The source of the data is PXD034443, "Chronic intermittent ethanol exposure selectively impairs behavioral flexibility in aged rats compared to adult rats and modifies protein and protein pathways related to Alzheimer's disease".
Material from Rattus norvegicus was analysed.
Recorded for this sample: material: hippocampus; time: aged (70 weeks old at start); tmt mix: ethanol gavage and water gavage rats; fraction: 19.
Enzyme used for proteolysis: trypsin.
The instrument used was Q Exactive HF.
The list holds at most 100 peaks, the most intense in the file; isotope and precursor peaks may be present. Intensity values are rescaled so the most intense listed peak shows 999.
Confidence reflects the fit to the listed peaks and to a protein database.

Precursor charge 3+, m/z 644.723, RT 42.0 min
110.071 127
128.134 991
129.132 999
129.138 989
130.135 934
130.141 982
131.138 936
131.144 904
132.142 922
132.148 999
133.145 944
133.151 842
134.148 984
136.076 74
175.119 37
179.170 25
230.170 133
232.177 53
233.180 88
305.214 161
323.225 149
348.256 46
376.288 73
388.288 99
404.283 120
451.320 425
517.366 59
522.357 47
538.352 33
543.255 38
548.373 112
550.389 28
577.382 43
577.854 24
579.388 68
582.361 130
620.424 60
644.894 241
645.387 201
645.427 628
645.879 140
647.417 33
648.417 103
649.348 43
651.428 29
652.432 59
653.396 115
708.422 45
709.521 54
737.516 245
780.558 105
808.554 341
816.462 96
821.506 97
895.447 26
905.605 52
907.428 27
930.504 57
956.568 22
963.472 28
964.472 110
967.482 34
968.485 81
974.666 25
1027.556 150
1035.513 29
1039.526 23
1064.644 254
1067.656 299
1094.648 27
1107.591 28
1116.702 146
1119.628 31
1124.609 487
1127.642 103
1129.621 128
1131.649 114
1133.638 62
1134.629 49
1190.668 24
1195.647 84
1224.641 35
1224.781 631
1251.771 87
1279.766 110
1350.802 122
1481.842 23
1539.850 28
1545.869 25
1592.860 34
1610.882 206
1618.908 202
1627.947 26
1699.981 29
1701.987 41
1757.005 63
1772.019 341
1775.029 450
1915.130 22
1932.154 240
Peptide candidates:
#1 (tmtpro)-K(tmtpro)APPNYAMK(tmtpro) - secure, 99%
Modified residues: a TMTpro tag on the N-terminus, a TMTpro tag on K1 and a TMTpro tag on K9; Intensity explained: 69%; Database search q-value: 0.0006; Observed mass: 1931.147 Da; Order taken from the database: none
Peak assignments:
reporter 128.134
reporter 129.132
reporter 129.138
reporter 130.135
reporter 130.141
reporter 131.138
reporter 131.144
reporter 132.142
reporter 132.148
reporter 133.145
reporter 133.151
reporter 134.148
Y immonium 136.076
intact tag 305.214
y1 451.320
internal PPNYA 543.255
y2 582.361
y3 653.396
a1 709.521
b1 737.516
a2 780.558
b2 808.554
y4 816.462
b3 905.605
y5 930.504
y6 1027.556
y7-NH3 1107.591
b5 1116.702
y7 1124.609
y8 1195.647
a6 1251.771
b6 1279.766
b7 1350.802
b8 1481.842
precursor 1932.154